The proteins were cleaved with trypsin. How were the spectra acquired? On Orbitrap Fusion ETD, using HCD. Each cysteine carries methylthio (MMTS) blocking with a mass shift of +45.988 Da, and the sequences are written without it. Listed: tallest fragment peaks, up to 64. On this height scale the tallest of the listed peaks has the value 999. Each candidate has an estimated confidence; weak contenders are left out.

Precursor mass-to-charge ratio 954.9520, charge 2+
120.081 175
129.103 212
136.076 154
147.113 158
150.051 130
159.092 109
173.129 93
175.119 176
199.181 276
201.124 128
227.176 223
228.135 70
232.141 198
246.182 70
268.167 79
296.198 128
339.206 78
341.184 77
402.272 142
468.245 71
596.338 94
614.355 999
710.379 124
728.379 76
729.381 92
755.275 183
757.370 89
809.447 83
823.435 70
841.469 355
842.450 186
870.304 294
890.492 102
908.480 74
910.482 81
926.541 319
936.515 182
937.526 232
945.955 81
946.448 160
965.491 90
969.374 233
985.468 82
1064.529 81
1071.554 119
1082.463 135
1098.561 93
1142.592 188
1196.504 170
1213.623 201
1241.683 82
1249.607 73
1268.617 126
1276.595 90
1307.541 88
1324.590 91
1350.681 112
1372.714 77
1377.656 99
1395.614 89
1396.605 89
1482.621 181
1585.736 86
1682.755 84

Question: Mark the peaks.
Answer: [(147.113, "y1"), (755.275, "y6"), (870.304, "y7"), (969.374, "y8"), (1082.463, "y9"), (1196.504, "y10"), (1395.614, "y12"), (1482.621, "y13"), (1682.755, "y15"), (227.176, "b2"), (129.103, "y1-H2O"), (1307.541, "y11-NH3"), (296.198, "b3-H2O"), (809.447, "b8-H2O"), (199.181, "a2"), (945.955, "parent-H2O 2+"), (946.448, "parent-NH3 2+")]

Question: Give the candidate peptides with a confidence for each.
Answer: {"LISLSAQNLVDCSNEEK": "99%"}

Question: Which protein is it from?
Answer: Cathepsin S (Ctss, O70370), residues 167 to 183.

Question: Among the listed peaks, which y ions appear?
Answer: y1, y6, y7, y8, y9, y10, y12, y13 and y15.

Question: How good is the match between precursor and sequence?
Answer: Referenced to the computed m/z of 954.9557, the error is -3.9 ppm.

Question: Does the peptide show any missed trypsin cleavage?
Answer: Zero missed sites.